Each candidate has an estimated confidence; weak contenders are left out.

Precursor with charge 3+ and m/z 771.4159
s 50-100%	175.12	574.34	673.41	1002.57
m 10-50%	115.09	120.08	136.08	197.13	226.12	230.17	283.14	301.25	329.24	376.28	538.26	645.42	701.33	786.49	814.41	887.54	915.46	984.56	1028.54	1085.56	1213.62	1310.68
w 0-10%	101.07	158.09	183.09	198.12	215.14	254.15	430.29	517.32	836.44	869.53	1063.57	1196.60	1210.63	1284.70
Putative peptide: [TMT6plex]-VTSGVLTDPQGLTLYTFDR
Confidence: 0.99
Next best: none in contention
PTMs: a TMT 6/10/11-plex tag on the N-terminus
Chemical formula: C101[13C]4H167N24[15N]O33
Bond coverage: 16 of 18
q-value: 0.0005
Observed mass: 2311.226 Da
Order taken from the database: T16-D18
Fragment annotation: y1 (175.12) | y4 (538.26) | y5 (701.33) | y6 (814.41) | y7 (915.46) | y8 (1028.54) | y9 (1085.56) | y10 (1213.62) | y11 (1310.68) | b1 (329.24) | b2 (430.29) | b3 (517.32) | b4 (574.34) | b5 (673.41) | b6 (786.49) | b7 (887.54) | b8 (1002.57) | b11 (1284.70) | y1-NH3 (158.09) | y10-NH3 (1196.60) | b7-H2O (869.53) | b8-H2O (984.56) | a1 (301.25) | a5 (645.42) | int(LT-H2O) (197.13) | int(PQ-CO) (198.12) | int(LT) (215.14) | int(PQ) (226.12) | int(PQG) (283.14) | imm. Q (101.07) | imm. F (120.08) | imm. Y (136.08) | whole tag (230.17)

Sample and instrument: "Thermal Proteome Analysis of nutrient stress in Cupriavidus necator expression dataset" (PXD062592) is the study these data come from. The sample originates from Cupriavidus necator H16. The sample: strain: H16; material: cells. For digestion, trypsin was used. Source instrument: Q Exactive. The peak lists were processed by MaxQuant, which moves fragments of known charge to their 1+ m/z.